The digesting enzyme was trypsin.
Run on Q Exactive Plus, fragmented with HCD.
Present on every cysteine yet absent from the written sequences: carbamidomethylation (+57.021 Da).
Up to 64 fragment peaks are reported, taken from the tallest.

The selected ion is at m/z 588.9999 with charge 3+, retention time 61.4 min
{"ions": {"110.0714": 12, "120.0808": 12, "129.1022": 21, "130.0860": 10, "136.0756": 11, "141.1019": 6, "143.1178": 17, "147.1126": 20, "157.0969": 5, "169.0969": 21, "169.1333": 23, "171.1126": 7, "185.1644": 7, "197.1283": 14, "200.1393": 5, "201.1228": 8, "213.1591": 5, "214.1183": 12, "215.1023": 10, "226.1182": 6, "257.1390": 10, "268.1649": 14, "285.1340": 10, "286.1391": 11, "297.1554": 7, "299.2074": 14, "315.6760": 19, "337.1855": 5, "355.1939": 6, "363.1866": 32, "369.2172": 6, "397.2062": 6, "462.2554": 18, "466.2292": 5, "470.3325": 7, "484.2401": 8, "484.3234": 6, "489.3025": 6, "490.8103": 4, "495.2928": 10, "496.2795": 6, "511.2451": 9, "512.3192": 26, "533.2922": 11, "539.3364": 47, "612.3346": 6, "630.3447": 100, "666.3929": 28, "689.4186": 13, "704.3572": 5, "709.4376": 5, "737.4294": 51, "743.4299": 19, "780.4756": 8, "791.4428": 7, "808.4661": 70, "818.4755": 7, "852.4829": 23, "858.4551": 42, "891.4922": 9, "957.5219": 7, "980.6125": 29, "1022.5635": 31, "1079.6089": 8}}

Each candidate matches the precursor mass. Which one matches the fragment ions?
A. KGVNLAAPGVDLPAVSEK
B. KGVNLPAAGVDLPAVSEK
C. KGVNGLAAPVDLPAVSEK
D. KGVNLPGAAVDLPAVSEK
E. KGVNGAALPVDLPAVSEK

Best fit: D
b and y ions matched: 12 for A, 12 for B, 11 for C, 15 for D and 11 for E.

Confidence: near certain
Annotated peaks:
- 147.1126: y1 +K
- 363.1866: y3 +SE
- 462.2554: y4 +V
- 533.2922: y5 +A
- 630.3447: y6 +P
- 315.6760: y6++
- 743.4299: y7 +L
- 858.4551: y8 +D
- 957.5219: y9 +V
- 512.3192: b5
- 666.3929: b7 +PG
- 737.4294: b8 +A
- 369.2172: b8++
- 808.4661: b9 +A
- 1022.5635: b11 +VD
- 129.1022: y1-H2O
- 130.0860: y1-NH3
- 612.3346: y6-H2O
- 169.0969: b2-NH3
- 268.1649: b3-NH3
- 495.2928: b5-NH3
- 791.4428: b9-NH3
- 484.3234: a5
- 709.4376: a8
- 780.4756: a9
- 143.1178: internal AV-CO
- 157.0969: internal GV
- 171.1126: internal AV
- 214.1183: internal VN
- 215.1023: internal VD
- 226.1182: internal PGA
- 286.1391: internal AVD
- 297.1554: internal PGAA
- 397.2062: internal DLPA
- 484.2401: internal PAVSE